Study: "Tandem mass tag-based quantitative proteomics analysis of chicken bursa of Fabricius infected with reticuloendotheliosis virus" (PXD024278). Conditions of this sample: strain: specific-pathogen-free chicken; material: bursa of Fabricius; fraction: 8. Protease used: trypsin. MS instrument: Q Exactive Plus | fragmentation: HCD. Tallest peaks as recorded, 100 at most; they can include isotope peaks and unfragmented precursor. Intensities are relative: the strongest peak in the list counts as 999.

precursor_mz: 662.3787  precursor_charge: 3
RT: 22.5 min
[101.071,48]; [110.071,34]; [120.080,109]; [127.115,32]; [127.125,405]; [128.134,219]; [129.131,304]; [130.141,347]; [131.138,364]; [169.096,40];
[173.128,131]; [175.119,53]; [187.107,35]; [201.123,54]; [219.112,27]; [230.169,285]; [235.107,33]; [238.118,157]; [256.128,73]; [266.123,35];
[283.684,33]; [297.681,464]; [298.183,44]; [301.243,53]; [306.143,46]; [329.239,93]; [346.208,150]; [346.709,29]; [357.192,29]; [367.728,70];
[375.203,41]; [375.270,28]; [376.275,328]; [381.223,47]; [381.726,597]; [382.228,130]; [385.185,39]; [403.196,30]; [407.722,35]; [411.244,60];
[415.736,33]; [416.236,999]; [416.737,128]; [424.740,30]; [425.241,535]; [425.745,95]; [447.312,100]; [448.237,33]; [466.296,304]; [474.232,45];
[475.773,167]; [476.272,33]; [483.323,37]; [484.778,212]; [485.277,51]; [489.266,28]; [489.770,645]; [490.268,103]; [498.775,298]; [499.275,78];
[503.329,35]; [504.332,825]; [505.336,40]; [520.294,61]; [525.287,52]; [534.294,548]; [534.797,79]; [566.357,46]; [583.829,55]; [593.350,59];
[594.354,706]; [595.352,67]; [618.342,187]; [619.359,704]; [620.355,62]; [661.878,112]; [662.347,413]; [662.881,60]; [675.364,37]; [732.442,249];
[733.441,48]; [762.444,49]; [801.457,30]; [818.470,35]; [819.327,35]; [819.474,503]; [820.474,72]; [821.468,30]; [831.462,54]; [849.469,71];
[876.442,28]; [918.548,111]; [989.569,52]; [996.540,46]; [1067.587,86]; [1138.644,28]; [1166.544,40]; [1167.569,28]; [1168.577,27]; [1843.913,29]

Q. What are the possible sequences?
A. (+229.16)-VHQPASFAVSLN(+0.98)GAK(+229.16) - very strong, 99%

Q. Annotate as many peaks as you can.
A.
m/z 376.275: y1
m/z 447.312: y2
m/z 504.332: y3
m/z 619.359: y4
m/z 732.442: y5
m/z 819.474: y6
m/z 918.548: y7
m/z 329.239: b1
m/z 466.296: b2
m/z 594.354: b3
m/z 297.681: b3^2
m/z 346.208: b4^2
m/z 762.444: b5
m/z 381.726: b5^2
m/z 849.469: b6
m/z 425.241: b6^2
m/z 996.540: b7
m/z 498.775: b7^2
m/z 1067.587: b8
m/z 534.294: b8^2
m/z 583.829: b9^2
m/z 801.457: y6-18
m/z 831.462: b6-18
m/z 416.236: b6-18^2
m/z 489.770: b7-18^2
m/z 525.287: b8-18^2
m/z 618.342: b10-18^2
m/z 301.243: a1
m/z 566.357: a3
m/z 169.096: internal PA
m/z 173.128: internal SL-28
m/z 187.107: internal VS
m/z 201.123: internal SL
m/z 219.112: internal FA
m/z 235.107: internal SF
m/z 238.118: internal PAS-18
m/z 256.128: internal PAS
m/z 266.123: internal HQ
m/z 306.143: internal ASF
m/z 403.196: internal PASF
m/z 474.232: internal PASFA
m/z 101.071: imm(Q)
m/z 110.071: imm(H)
m/z 120.080: imm(F)
m/z 230.169: cleaved tag
m/z 127.125: tag reporter
m/z 128.134: tag reporter
m/z 129.131: tag reporter
m/z 130.141: tag reporter
m/z 131.138: tag reporter
m/z 298.183: b3^2+i
m/z 346.709: b4^2+i
m/z 382.228: b5^2+i
m/z 416.737: b6-18^2+i
m/z 425.745: b6^2+i
m/z 490.268: b7-18^2+i
m/z 499.275: b7^2+i
m/z 505.336: y3+i
m/z 534.797: b8^2+i
m/z 733.441: y5+i
m/z 820.474: y6+i

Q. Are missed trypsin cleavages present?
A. None were missed.

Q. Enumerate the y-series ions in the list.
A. y1, y2, y3, y4, y5, y6 and y7.

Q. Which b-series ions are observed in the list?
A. b1, b2, b3, b4, b5, b6, b7, b8 and b9.

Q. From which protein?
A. Filamin (Q90WF1), residues 2296 to 2310.